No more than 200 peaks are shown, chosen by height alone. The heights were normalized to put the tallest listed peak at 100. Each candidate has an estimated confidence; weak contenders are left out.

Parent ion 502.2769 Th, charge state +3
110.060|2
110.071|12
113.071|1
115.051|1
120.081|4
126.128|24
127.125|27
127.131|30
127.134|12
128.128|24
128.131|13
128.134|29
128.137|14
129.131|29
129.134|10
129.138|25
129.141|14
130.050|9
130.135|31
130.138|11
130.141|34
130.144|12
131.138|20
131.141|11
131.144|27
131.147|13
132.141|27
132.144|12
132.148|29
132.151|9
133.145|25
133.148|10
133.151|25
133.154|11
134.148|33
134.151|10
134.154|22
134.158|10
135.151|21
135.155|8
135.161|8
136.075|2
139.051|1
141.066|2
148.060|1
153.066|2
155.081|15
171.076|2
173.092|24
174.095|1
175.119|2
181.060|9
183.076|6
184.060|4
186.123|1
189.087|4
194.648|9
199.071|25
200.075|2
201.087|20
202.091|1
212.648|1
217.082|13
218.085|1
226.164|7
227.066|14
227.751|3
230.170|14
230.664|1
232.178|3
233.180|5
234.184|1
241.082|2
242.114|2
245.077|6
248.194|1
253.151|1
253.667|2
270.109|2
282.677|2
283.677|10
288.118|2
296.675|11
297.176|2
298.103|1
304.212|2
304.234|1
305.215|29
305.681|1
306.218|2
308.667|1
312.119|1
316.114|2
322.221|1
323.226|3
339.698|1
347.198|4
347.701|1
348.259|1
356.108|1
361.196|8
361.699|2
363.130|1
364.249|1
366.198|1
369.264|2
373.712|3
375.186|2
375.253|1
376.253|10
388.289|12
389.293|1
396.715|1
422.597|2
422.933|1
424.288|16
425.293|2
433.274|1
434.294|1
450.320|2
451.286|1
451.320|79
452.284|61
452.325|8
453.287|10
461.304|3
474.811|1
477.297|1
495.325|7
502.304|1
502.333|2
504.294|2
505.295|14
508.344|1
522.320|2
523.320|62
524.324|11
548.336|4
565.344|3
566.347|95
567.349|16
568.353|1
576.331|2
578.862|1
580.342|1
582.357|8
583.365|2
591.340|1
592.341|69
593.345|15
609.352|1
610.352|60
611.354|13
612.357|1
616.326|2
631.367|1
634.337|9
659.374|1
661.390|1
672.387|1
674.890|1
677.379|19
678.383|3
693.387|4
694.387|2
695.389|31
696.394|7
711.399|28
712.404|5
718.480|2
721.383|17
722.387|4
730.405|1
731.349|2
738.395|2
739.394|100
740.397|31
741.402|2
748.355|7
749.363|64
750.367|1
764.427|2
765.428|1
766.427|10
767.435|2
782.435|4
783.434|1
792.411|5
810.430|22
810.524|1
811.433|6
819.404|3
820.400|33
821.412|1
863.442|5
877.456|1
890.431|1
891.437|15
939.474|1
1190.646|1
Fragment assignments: y1 +K(+304.21) = 451.320, y1^2+ = 226.164, y2 +D = 566.347, y2^2+ = 283.677, y3 +E = 695.389, y4 +A = 766.427, b1 +(+304.21)-F = 452.284, b2 +A = 523.320, b3 +S = 610.352, b4 +E = 739.394, b5 +A = 810.430, b6 +E = 939.474, y1-NH3 = 434.294, y2-H2O = 548.336, y3-H2O = 677.379, y5-H2O = 877.456, b3-H2O = 592.341, b4-H2O = 721.383, a1 = 424.288, a2 = 495.325, a3 = 582.357, a4 = 711.399, a5 = 782.435, int EA-CO = 173.092, int EA-H2O = 183.076, int SE-CO = 189.087, int SE-H2O = 199.071, int EA = 201.087, int SE = 217.082, int ED-H2O = 227.066, int ED = 245.077, int ASE-H2O = 270.109, int ASE = 288.118, int AED-H2O = 298.103, int AED = 316.114, imm. F = 120.081, whole tag = 305.215, reporter ion = 126.128, reporter ion = 127.125, reporter ion = 127.131, reporter ion = 127.134, reporter ion = 128.128, reporter ion = 128.131, reporter ion = 128.134, reporter ion = 128.137, reporter ion = 129.131, reporter ion = 129.134, reporter ion = 129.138, reporter ion = 129.141, reporter ion = 130.135, reporter ion = 130.138, reporter ion = 130.141, reporter ion = 130.144, reporter ion = 131.138, reporter ion = 131.141, reporter ion = 131.144, reporter ion = 131.147, reporter ion = 132.141, reporter ion = 132.144, reporter ion = 132.148, reporter ion = 132.151, reporter ion = 133.145, reporter ion = 133.148, reporter ion = 133.151, reporter ion = 133.154, reporter ion = 134.148, reporter ion = 134.151, reporter ion = 134.154, reporter ion = 134.158, reporter ion = 135.151, reporter ion = 135.155, reporter ion = 135.161, int EA-CO M+1 = 174.095, int SE-H2O M+1 = 200.075, int EA M+1 = 202.091, int SE M+1 = 218.085, whole tag M+1 = 306.218, a1 M+1 = 425.293, y1 M+1 = 452.325, b1 M+1 = 453.287, b2 M+1 = 524.324, y2 M+1 = 567.349, y2 M+2 = 568.353, a3 M+1 = 583.365, b3-H2O M+1 = 593.345, b3 M+1 = 611.354, b3 M+2 = 612.357, y3-H2O M+1 = 678.383, y3 M+1 = 696.394, a4 M+1 = 712.404, b4-H2O M+1 = 722.387, b4 M+1 = 740.397, b4 M+2 = 741.402, y4 M+1 = 767.435, a5 M+1 = 783.434, b5 M+1 = 811.433
First choice: (+304.21)-FASEAEDK(+304.21) (prob. 99%)
Modifications: a TMTpro tag on the N-terminus and a TMTpro tag on K8 | Molecular formula: C54[13C]14H107N11[15N]4O22 | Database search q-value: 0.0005 | Protein: Leucine--tRNA ligase, cytoplasmic (LARS1, Q9P2J5) | Location: 1040-1047 | Species: Homo sapiens | Neutral mass: 1503.809 Da | Residues the ladder does not order: none

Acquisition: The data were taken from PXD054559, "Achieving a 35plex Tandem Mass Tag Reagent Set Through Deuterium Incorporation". Sample organism: Homo sapiens. Sample conditions: material: cells. Protein cleavage by trypsin. Ions fragmented via HCD.